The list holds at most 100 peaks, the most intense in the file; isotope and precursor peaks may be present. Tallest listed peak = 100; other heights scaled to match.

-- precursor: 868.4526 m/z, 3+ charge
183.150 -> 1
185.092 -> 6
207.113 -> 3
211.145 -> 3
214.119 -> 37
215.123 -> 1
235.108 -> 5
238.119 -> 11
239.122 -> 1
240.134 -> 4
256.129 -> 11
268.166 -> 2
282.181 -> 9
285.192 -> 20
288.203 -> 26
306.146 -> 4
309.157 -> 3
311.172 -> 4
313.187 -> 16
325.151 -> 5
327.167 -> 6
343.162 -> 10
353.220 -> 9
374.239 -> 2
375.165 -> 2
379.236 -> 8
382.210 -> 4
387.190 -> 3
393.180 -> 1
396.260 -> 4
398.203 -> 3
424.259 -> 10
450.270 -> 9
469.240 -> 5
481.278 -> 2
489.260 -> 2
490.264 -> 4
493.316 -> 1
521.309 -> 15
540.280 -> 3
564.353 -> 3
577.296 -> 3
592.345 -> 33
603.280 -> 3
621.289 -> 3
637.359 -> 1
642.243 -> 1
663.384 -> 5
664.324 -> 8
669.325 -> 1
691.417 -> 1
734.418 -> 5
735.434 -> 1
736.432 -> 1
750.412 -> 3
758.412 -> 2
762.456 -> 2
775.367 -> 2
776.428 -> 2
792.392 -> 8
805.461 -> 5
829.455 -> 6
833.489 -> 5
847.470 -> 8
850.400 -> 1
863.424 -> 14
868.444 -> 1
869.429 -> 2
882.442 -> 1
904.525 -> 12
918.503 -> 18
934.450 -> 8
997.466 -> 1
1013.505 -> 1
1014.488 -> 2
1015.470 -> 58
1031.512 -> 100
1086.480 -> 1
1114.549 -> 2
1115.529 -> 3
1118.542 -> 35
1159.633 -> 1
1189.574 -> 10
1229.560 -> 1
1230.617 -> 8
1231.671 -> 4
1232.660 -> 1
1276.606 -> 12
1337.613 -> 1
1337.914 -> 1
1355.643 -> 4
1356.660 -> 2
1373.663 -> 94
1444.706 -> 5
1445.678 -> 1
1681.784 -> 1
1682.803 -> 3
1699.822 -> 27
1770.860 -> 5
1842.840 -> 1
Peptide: AAAVPAPLAAAPSAAPSASPAAQSSSDLR
Posterior probability: 99%
PTMs: none
Molecular formula: C111H183N33O39
Monoisotopic mass: 2602.3351 Da
Share of listed intensity explained: 70%
Cleavages seen: 21 of 28
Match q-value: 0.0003
Neutral mass: 2602.336 Da
Peak labels: 288.203 (y2) | 490.264 (y4) | 577.296 (y5) | 664.324 (y6) | 792.392 (y7) | 863.424 (y8) | 934.450 (y9) | 1031.512 (y10) | 1118.542 (y11) | 1189.574 (y12) | 1276.606 (y13) | 1373.663 (y14) | 1444.706 (y15) | 1699.822 (y18) | 1770.860 (y19) | 1013.505 (y22^2) | 214.119 (b3) | 313.187 (b4) | 481.278 (b6) | 691.417 (b8) | 762.456 (b9) | 833.489 (b10) | 904.525 (b11) | 1159.633 (b14) | 775.367 (y7-NH3) | 1014.488 (y10-NH3) | 1355.643 (y14-H2O) | 1682.803 (y18-NH3) | 285.192 (a4) | 183.150 (internal PL-CO) | 185.092 (internal PS) | 211.145 (internal PL) | 238.119 (internal APS-H2O) | 240.134 (internal AAP) | 256.129 (internal APS) | 268.166 (internal AVP) | 282.181 (internal APL) | 311.172 (internal AAAP) | 327.167 (internal AAPS) | 343.162 (internal PSAS) | 353.220 (internal APLA) | 379.236 (internal PAPL) | 424.259 (internal PLAAA) | 450.270 (internal PAPLA) | 521.309 (internal PAPLAA) | 215.123 (b3 isotope) | 239.122 (internal APS-H2O isotope)

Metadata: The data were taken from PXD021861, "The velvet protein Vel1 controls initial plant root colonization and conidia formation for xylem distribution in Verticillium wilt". Source species: Verticillium dahliae JR2. Sample conditions: strain: JR2; material: mycelium; medium: potato dextrose medium; time: 72 h growth; extract: GFP-Trap affinity pull-down. The digesting enzyme was trypsin. What were the spectra measured on? Q Exactive HF. Processing: isotope clusters collapsed and converted to charge 1; other peaks left as measured.